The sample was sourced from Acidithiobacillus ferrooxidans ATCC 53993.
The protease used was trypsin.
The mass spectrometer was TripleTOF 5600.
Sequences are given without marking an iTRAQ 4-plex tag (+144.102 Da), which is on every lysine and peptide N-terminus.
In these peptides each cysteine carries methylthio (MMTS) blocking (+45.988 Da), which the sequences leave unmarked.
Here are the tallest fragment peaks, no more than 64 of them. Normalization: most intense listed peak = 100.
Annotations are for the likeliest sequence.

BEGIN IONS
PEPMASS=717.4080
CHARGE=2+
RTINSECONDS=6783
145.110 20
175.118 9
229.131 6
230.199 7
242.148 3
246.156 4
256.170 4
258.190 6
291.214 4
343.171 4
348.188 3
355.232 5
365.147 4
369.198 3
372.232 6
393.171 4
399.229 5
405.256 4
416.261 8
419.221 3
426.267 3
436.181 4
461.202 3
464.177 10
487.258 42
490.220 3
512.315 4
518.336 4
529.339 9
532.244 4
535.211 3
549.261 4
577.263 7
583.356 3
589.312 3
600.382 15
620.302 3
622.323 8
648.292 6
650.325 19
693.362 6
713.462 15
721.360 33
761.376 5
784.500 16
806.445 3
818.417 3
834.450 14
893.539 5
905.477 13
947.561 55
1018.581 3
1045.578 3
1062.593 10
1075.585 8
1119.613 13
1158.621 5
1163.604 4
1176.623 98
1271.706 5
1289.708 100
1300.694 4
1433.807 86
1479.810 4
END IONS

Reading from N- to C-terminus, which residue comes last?
Arginine, written R.

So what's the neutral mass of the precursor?
The m/z less the proton mass (1.00728), all multiplied by 2, is 1432.801 Da.

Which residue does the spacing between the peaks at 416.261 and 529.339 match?
The observed gap, 113.078, agrees with the residue mass of leucine or isoleucine (L/I), 113.084.

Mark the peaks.
y12 1176.62
precursor 1433.81
y9 947.56
b4 487.26
b6 721.36
intact tag 145.11
b5 650.33
y8 784.50
y6 600.38
y7 713.46
b7 834.45
y11 1119.61
b8 905.48
y10 1062.59
y5 529.34
y1 175.12
y4 416.26
b10 1075.59
a1 230.20
b1 258.19
a6 693.36
b3 372.23
y2-NH3 229.13
y4-NH3 399.23
int(IALG) 355.23
y12-H2O 1158.62
y5-NH3 512.32
y2 246.16
y6-NH3 583.36
a7 806.45
b9 1018.58
int(ALG) 242.15
int(YAI) 348.19
y10-NH3 1045.58

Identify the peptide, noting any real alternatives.
IGGDYAIALGIAR (99%)

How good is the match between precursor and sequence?
A theoretical m/z of 717.4153 puts the error at -10.1 ppm.

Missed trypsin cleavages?
None present.